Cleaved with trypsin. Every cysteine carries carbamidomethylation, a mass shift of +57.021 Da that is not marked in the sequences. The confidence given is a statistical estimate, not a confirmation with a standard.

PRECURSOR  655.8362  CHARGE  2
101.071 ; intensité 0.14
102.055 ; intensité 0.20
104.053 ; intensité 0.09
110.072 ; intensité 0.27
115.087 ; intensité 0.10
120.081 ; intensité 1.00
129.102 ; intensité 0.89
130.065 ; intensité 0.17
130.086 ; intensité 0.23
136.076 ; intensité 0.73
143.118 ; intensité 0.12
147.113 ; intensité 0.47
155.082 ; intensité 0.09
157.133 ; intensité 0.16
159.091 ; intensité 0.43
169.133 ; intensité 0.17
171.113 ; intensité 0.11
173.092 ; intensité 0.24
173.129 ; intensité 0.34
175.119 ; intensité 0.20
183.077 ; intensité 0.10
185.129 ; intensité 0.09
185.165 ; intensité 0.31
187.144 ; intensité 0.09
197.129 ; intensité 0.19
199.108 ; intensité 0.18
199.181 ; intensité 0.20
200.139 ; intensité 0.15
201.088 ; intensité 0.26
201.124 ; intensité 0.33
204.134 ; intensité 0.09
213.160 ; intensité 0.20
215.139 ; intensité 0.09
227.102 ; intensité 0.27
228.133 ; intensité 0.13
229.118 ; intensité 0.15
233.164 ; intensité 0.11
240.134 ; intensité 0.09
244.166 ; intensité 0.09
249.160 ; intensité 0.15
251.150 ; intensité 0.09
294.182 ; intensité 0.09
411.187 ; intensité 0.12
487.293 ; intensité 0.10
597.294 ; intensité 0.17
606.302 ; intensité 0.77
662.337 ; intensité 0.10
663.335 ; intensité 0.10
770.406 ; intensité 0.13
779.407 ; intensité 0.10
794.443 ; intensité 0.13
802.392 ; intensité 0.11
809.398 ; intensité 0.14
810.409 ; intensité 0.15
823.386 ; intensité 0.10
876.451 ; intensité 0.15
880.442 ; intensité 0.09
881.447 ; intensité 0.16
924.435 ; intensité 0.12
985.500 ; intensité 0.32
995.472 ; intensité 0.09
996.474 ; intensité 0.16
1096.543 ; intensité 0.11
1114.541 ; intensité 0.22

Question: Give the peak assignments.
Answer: 101.071 is imm. Q, 102.055 is imm. E, 120.081 is imm. F, 129.102 is y1-H2O, 130.086 is y1-NH3, 147.113 is y1, 169.133 is a2, 197.129 is b2, 294.182 is y2, 597.294 is y10-H2O++, 606.302 is y10++, 770.406 is y6, 881.447 is y7-NH3, 985.500 is y8, 1114.541 is y9

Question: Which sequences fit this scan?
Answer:
1) VPESQLSEFFK: very strong, 99%

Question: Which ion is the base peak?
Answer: At m/z 120.081 the ion is imm. F, which denotes the immonium ion of phenylalanine.

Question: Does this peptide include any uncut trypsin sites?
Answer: There are none.

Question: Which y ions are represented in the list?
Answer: y1, y2, y6, y8, y9 and y10.

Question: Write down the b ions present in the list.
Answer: b2.